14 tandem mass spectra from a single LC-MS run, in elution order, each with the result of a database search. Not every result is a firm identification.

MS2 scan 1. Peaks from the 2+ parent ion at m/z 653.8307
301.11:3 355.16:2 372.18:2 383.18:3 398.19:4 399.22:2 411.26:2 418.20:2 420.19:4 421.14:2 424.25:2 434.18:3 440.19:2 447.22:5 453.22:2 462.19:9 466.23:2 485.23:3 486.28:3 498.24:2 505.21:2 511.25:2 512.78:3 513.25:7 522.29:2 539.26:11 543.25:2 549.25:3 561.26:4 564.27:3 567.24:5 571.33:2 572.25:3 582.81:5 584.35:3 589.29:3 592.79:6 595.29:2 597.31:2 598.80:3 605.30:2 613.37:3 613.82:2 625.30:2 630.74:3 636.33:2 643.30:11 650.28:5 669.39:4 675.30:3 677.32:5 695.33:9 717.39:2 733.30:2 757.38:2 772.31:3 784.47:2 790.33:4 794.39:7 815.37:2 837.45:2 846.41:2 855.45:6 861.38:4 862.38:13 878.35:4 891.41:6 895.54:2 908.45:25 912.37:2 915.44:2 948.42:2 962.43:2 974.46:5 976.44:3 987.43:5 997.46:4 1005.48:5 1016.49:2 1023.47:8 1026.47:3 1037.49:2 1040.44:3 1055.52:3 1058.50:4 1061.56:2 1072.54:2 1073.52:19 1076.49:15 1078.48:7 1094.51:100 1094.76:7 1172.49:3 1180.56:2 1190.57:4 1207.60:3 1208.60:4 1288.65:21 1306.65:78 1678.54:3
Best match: VIADNVKDW(diox)SK
Estimated probability: 90%
Fragment ions:
y4 567.24
y5 +K 695.33
y6 +V 794.39
y7 +N 908.45
y8 +D 1023.47
y9 +A 1094.51
y10 +I 1207.60
b4 399.22
b8 855.45
b9 +W(diox) 1073.52
y5-H2O 677.32
y7-NH3 891.41
y9-H2O 1076.49
y10-NH3 1190.57
y10-H2O²⁺ 595.29
b8-H2O 837.45
b9-H2O 1055.52
p 1306.65
internal ADN 301.11
internal VKDW(diox) 561.26
y10 isotope 1208.60

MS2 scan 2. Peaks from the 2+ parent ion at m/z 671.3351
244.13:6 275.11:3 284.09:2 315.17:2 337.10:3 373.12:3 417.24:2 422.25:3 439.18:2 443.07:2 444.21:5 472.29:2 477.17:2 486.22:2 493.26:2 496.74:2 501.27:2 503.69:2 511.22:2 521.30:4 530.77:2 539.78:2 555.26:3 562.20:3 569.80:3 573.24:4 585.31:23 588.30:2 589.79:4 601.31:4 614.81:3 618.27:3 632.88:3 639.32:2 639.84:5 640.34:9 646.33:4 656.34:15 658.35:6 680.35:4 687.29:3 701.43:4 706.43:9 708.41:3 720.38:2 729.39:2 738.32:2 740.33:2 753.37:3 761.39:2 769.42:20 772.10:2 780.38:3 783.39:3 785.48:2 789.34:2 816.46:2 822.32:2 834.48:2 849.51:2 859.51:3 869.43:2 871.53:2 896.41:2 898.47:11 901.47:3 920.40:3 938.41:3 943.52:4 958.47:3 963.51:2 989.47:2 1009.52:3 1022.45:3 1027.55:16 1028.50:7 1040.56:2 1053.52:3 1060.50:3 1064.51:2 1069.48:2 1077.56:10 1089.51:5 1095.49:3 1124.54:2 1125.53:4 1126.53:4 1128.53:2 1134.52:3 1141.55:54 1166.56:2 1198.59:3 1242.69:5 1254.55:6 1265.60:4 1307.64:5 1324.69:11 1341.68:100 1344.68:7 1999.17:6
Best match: SLNEELAYM(ox)KK
Estimated probability: 99%
Fragment ions:
y3 +M(ox)KK 422.25
y4 +Y 585.31
y5 +A 656.34
y6 +L 769.42
y7 +E 898.47
y9 +NE 1141.55
b3 +SLN 315.17
b4 +E 444.21
b5 +E 573.24
y5-NH3 639.32
y8-CH4SO 963.51
y9-CH4SO 1077.56
y9-NH3 1124.54
internal LNEE 486.22

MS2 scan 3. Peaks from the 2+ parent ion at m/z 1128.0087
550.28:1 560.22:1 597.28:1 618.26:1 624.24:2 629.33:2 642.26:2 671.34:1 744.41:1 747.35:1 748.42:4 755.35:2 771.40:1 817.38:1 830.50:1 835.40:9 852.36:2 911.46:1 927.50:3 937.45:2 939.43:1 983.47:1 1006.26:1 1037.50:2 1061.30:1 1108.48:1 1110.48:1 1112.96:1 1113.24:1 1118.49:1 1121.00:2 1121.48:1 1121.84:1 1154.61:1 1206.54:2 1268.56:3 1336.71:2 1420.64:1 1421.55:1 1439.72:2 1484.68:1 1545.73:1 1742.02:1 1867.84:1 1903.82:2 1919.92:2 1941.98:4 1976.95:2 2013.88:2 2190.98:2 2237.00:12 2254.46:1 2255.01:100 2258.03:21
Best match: QLNSESLSQW(diox)TNPSTM(ox)ANAK
Estimated probability: 30%
Not ruled out: QLNSESLSQW(diox)TNP(ox)STMANAK, probability 5%
Fragment ions, assuming the first:
y8 835.40
y11 +W(diox)TN 1268.56
y18 2013.88
b12 1420.64
y8-CH4SO 771.40
y8-H2O 817.38
b6-NH3 642.26
b7-NH3 755.35

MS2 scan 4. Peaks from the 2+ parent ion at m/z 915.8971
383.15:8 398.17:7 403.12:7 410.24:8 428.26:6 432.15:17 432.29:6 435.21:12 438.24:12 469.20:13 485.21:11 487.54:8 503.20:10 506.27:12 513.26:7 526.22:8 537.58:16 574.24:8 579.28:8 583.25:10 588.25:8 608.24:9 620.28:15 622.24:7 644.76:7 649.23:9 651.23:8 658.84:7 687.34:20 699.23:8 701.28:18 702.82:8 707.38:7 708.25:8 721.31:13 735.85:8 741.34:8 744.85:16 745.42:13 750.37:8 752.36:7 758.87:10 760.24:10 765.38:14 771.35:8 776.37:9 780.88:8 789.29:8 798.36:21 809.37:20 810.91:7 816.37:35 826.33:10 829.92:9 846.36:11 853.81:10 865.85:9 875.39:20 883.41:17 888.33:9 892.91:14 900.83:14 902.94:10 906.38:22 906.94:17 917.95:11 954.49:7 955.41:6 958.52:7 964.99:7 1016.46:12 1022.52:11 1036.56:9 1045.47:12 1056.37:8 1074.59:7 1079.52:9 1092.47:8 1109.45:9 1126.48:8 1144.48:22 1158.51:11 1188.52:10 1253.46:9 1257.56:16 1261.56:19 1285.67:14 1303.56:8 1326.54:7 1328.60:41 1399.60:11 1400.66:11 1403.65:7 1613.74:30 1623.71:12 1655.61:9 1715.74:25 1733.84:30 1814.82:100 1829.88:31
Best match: DTSGAAALEMM(diox)SQAM(ox)IR
Estimated probability: 30%
Not ruled out: DTSGAAALEM(diox)MSQAM(ox)IR, probability 10%
Fragment ions, assuming the first:
y4 506.27
y9 1144.48
y10 +L 1257.56
y11 +A 1328.60
y13²⁺ +AA 735.85
b6 503.20
b7 +A 574.24
b8 +L 687.34
b9 +E 816.37
y9-H2O 1126.48
y10-H2O²⁺ 620.28
b9-H2O 798.36

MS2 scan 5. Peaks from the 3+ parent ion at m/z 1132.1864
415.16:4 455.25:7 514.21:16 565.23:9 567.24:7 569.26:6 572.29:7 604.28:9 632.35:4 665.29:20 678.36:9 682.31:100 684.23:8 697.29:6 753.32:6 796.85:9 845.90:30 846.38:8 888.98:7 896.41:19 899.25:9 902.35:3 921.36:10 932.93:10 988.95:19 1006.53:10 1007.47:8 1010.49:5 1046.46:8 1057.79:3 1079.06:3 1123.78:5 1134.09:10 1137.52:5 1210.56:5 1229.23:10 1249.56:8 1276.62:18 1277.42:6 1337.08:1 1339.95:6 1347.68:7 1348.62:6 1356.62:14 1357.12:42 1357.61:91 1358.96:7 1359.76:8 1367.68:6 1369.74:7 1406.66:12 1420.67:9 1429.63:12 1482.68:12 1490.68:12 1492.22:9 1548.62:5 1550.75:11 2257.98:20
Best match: GGQGDPAVPTQQPADPSTPEQQN(deam)SPSGSEQFVR
Estimated probability: 35%
Not ruled out: GGQGDPAVPTQQPADPSTPEQQ(deam)NSPSGSEQFVR, probability 5%; GGQGDPAVPTQQPADPSTPEQ(deam)QNSPSGSEQFVR, probability 5%
Fragment ions, assuming the first:
y5 678.36
y15²⁺ 845.90
y16²⁺ +T 896.41
y25²⁺ 1357.12
y26²⁺ +V 1406.66
y28²⁺ +PA 1490.68
b5 415.16
b8 +PAV 682.31
y23-NH3²⁺ 1249.56
y25-NH3²⁺ 1348.62
b7-H2O 565.23
b8-NH3 665.29
internal PADPST 569.26
y25²⁺ isotope 1357.61

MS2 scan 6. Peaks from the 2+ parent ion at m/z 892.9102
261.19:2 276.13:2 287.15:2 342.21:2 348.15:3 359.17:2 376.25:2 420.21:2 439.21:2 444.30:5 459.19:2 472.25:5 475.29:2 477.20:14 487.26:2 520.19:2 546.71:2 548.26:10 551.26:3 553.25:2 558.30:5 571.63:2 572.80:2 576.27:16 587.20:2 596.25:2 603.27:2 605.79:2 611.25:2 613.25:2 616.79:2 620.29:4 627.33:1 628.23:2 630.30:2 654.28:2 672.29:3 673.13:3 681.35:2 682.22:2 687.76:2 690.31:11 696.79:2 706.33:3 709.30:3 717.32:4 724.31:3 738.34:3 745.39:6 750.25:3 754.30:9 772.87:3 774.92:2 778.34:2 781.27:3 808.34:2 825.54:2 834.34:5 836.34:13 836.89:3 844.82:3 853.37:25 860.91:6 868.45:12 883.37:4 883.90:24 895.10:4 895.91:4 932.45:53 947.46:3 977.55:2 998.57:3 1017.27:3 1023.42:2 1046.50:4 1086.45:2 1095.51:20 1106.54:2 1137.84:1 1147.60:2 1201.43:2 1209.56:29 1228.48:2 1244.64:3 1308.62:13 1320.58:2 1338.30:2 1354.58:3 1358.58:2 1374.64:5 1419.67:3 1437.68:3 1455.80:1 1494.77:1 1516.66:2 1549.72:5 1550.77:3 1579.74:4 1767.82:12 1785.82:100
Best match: not identified

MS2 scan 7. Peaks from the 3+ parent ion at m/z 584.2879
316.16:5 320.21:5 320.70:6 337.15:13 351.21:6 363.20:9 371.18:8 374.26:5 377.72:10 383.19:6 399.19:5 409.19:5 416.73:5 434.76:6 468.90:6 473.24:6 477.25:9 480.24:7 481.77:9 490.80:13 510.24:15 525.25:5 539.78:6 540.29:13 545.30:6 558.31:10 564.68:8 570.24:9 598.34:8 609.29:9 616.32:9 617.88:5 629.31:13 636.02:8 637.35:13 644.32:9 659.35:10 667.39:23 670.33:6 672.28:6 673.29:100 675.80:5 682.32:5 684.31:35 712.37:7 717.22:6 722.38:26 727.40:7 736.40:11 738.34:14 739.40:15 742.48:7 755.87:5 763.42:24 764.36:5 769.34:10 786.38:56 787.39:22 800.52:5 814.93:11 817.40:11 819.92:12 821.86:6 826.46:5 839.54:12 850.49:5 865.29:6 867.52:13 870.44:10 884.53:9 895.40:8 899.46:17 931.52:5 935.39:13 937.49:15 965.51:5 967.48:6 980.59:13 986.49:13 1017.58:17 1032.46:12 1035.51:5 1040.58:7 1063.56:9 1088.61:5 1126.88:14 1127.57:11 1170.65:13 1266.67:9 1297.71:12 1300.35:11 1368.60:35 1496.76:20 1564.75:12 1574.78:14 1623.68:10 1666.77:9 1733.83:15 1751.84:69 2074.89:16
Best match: RAKS(ph)LESLIYM(ox)STR
Estimated probability: 80%
Fragment ions:
y3 +STR 363.20
y4 +M(ox) 510.24
y5 +Y 673.29
y5²⁺ 337.15
y6 +I 786.38
y7 +L 899.46
y8 +S 986.49
b6²⁺ 383.19
b9²⁺ +SLI 539.78
b12²⁺ +YM(ox)S 738.34
y5-CH4SO 609.29
y6-CH4SO 722.38
y6-NH3 769.34
y13-H3PO4 1496.76
b6-H3PO4 667.39
b7-H3PO4²⁺ 377.72
b8-H3PO4 867.52
b9-H3PO4 980.59
b9-H3PO4²⁺ 490.80

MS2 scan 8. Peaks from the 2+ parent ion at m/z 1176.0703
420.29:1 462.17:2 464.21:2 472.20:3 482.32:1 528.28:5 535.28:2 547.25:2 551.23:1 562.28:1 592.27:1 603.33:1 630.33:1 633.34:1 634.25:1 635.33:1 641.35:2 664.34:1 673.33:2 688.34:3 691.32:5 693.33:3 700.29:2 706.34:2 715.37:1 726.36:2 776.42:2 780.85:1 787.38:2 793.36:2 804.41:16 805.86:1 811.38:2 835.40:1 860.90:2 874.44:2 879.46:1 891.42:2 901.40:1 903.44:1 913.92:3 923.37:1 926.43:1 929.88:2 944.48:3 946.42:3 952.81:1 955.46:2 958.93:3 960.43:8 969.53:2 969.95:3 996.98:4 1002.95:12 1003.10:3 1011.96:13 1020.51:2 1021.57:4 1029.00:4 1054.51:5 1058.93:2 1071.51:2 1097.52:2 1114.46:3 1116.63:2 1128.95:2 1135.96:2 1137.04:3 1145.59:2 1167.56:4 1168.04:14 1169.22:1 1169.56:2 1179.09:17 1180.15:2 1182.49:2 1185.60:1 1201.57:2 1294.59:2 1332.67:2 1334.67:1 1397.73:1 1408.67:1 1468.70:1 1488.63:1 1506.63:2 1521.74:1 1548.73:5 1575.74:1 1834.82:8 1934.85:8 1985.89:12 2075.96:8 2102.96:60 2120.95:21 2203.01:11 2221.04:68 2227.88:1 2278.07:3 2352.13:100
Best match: VLYDAELSQM(ox)QTHVSDTSVVL
Estimated probability: 90%
Fragment ions:
y6 633.34
y11 1185.60
y12 +M(ox) 1332.67
b5 562.28
b6 +E 691.32
b7 +L 804.41
b8 +S 891.42
b11 +QM(ox)Q 1294.59
b17 1934.85
b19 +SV 2120.95
b6-H2O 673.33
b13-CH4SO 1468.70
b17-H2O²⁺ 958.93
b18-NH3²⁺ 1002.95
b19-H2O 2102.96
b20-NH3 2203.01
p-NH3²⁺ 1167.56

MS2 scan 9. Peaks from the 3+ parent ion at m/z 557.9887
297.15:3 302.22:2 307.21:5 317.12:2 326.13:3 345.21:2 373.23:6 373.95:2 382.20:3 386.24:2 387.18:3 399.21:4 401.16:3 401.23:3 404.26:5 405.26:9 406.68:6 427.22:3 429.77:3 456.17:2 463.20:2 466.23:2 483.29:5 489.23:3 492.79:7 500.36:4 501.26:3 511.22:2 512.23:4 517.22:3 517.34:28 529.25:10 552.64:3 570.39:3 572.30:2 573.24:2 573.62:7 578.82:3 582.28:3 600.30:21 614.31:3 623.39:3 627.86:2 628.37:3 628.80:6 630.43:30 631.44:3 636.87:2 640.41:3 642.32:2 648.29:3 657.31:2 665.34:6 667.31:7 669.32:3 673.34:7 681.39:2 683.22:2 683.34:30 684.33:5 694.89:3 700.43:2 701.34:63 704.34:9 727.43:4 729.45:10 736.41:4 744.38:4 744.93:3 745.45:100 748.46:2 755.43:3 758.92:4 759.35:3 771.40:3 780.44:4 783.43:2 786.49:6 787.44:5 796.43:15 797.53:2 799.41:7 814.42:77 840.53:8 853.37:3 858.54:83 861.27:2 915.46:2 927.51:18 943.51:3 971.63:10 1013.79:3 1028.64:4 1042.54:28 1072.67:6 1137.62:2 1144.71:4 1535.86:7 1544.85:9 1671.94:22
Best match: M(ox)AQTPRLIDGIVLTK
Estimated probability: 50%
Fragment ions:
y6 630.43
y7 +D 745.45
y7²⁺ 373.23
y8 +I 858.54
y8²⁺ 429.77
y9 +L 971.63
y13²⁺ 727.43
b6 701.34
b7 +L 814.42
b8 +I 927.51
b9 +D 1042.54
y6-NH3²⁺ 307.21
y8-H2O 840.53
b6-H2O 683.34
b6-NH3 684.33
b7-H2O 796.43
a6 673.34

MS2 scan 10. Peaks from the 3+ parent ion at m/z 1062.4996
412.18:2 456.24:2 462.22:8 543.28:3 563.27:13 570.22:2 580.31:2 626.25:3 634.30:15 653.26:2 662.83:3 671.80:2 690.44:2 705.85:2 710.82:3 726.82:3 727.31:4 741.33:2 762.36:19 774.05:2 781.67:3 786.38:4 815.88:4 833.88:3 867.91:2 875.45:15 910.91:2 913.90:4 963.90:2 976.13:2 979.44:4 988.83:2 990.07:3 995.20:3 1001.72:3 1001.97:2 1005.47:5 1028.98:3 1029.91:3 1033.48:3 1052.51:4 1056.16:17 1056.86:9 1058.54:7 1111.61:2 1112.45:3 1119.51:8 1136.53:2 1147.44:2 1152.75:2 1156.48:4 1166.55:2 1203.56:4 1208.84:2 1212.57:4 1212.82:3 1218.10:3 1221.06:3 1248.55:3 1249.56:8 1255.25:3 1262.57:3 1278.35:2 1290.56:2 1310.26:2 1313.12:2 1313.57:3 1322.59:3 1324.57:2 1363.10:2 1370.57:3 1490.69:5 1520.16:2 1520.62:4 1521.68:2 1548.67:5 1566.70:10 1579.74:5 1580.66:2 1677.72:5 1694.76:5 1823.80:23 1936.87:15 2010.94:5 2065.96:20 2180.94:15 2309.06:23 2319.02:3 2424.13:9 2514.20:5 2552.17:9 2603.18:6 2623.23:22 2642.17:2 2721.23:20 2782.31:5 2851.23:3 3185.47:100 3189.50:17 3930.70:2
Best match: ALEQQVEEM(ox)KTQLEELEDELQATEDAK, carrying a sodium ion in place of a proton (+21.982 Da) at an undetermined site
Estimated probability: 40%
Fragment ions:
y4 462.22
y5 +T 563.27
y6 +A 634.30
y7 +Q 762.36
y8 +L 875.45
y10 +DE 1119.51
y11 +E 1248.55
y13 +EL 1490.69
b20 2424.13
b20²⁺ 1212.57
b21 +Q 2552.17
b22 +A 2623.23
b26²⁺ 1520.16
b20-H2O²⁺ 1203.56
p 3185.47

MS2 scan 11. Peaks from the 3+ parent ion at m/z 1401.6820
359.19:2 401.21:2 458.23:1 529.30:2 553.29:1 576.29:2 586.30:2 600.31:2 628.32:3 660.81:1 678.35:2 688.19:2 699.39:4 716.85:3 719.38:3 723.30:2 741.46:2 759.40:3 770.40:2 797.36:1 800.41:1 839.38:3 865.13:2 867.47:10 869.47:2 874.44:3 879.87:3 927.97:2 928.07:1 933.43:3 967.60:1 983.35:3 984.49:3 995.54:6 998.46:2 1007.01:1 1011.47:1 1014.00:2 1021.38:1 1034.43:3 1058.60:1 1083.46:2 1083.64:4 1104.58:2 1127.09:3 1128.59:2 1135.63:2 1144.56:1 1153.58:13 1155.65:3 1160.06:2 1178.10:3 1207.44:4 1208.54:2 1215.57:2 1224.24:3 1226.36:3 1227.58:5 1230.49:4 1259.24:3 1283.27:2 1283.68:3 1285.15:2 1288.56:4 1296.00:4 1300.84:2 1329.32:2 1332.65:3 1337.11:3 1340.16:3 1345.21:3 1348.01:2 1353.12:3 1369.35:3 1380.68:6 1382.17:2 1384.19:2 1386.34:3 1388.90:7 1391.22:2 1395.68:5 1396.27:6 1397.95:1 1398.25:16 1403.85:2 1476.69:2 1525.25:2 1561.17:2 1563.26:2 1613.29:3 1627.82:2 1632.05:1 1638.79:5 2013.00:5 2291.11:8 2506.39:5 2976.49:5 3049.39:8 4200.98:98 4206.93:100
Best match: YTLSYTAGPQGSPLSDPDVQITGNN(deam)IM(ox)LVASQPALQGPER
Estimated probability: 45%
Not ruled out: YTLSYTAGPQGSPLSDPDVQITGN(deam)NIM(ox)LVASQPALQGPER, probability 35%
Fragment ions, assuming the first:
y3 +PER 401.21
y4 +G 458.23
y5 +Q 586.30
y6 +L 699.39
y8 +PA 867.47
y9 +Q 995.54
y11 +AS 1153.58
y17²⁺ 927.97
y19 +TG 2013.00
y19²⁺ 1007.01
y26²⁺ 1384.19
b16 1638.79
b8-H2O 839.38
b12-H2O 1208.54
p-H2O³⁺ 1395.68

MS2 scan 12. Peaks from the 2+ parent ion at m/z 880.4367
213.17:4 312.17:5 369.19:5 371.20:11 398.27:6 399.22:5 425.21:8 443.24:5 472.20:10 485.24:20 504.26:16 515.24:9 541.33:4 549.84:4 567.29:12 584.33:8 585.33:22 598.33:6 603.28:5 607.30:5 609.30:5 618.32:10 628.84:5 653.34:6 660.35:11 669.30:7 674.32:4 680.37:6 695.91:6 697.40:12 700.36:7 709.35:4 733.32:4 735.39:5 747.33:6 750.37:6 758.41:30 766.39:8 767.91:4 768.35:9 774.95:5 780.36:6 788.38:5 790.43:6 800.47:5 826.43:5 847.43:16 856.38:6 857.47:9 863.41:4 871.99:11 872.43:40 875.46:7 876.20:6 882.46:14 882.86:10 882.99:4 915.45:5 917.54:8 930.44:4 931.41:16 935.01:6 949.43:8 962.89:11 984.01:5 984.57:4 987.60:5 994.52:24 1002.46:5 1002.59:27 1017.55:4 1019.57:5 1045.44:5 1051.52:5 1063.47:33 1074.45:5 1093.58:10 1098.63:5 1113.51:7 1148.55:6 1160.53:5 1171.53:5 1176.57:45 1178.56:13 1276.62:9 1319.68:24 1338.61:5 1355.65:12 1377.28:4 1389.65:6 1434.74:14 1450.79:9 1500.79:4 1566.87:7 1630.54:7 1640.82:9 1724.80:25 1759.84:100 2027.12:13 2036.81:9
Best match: AIWNVINW(ox)ENVTER
Estimated probability: 75%
Fragment ions:
y5 618.32
y7 +W(ox)E 949.43
y8 +N 1063.47
y9 +I 1176.57
y11 +NV 1389.65
y12²⁺ +W 788.38
b3 +AIW 371.20
b4 +N 485.24
b5 +V 584.33
b6 +I 697.40
b11 1355.65
y7-H2O 931.41
b5-NH3 567.29
b6-NH3 680.37
b11-NH3 1338.61

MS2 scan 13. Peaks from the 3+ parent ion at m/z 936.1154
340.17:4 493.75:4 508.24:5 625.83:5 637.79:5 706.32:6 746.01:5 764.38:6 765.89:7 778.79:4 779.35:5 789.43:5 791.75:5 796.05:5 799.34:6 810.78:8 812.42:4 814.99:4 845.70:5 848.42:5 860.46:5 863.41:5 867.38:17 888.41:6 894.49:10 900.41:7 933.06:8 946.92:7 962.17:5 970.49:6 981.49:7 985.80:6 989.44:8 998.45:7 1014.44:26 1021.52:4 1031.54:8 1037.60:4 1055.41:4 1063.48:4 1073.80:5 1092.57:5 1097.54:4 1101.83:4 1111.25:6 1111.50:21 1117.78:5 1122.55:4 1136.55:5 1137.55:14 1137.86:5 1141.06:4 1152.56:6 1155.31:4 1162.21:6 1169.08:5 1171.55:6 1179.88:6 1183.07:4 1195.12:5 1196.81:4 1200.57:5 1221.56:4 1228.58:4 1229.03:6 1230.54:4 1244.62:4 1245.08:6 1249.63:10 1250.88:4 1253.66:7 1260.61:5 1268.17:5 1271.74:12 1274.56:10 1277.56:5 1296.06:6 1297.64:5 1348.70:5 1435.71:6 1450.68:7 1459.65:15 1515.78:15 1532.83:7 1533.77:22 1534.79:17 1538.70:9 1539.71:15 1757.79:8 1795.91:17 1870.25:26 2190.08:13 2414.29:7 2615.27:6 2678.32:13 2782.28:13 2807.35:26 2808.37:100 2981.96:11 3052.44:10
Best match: GQLTTDQVFPYPSVLNEEQTQFLK + an aluminium ion in place of three protons (+23.958 Da) (site open)
Estimated probability: 40%
Fragment ions:
y9 1136.55
y10 +L 1249.63
y11 +V 1348.70
y12 +S 1435.71
y14²⁺ +YP 848.42
y16²⁺ +FP 970.49
b8 867.38
b9 +F 1014.44
b10 +P 1111.50
b11 +Y 1274.56
y13-NH3 1515.78
b14-H2O 1539.71

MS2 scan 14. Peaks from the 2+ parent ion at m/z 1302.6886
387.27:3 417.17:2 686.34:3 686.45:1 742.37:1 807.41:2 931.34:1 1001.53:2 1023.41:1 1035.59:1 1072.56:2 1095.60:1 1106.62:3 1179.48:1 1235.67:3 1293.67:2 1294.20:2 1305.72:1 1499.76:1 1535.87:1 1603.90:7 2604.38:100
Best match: GATGQTGLTTLAQAVQAGYEVTVLVR
Estimated probability: 90%
Fragment ions:
y3 +LVR 387.27
y6 +VTV 686.45
y9 +GYE 1035.59
y10 +A 1106.62
y15 1603.90
y21²⁺ 1095.60
b8 686.34
b11 +TTL 1001.53
b12 +A 1072.56
p-NH3²⁺ 1294.20

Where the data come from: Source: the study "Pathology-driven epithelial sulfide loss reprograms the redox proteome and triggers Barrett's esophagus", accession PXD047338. Organism of origin: Homo sapiens. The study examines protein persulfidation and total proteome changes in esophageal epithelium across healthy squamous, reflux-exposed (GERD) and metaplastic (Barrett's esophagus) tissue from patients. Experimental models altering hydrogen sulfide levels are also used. Recorded for this sample: material: esophageal biopsy. Enzymatic digestion was performed using trypsin. The instrument was timsTOF Pro 2.